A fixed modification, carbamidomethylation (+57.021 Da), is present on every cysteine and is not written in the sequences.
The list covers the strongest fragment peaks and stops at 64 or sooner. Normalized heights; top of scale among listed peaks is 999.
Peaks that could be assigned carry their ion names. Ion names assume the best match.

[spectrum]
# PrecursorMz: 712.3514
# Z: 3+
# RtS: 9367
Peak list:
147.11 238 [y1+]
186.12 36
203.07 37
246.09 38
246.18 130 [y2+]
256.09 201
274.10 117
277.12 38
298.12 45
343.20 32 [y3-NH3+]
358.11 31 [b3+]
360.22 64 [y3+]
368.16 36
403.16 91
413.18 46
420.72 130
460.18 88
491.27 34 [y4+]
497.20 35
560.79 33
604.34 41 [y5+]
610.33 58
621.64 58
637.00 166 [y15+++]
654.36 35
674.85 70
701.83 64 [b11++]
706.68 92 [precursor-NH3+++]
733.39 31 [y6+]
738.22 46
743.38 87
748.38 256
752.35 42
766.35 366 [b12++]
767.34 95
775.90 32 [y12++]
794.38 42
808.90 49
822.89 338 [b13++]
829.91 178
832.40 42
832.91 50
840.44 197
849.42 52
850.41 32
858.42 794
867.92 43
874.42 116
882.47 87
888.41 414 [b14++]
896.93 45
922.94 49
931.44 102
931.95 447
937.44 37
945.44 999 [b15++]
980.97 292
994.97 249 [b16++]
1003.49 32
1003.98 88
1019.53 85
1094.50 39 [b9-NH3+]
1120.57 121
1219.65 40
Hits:
* (-17.03)-QDMARQLREYQELMNVK | very high
Mods: cyclisation to pyroglutamate on the N-terminus; Molecular formula: C90H147N27O29S2; Calculated monoisotopic mass: 2134.0299 Da; Precursor error: +1.1 ppm; Explained intensity: 41%; Bond coverage: 9 of 16; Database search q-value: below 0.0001; Stretches of unproven order: Q1-D2, A4-R5, Q6-Q11

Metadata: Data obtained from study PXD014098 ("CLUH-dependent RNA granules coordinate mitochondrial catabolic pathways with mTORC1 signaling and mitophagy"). The sample was taken from Mus musculus. Experimental condition: material: primary hepatocytes; genotype: liver-specific Cluh knockout. Cleavage enzyme: trypsin. Fragment spectra were generated by HCD and measured on Q Exactive.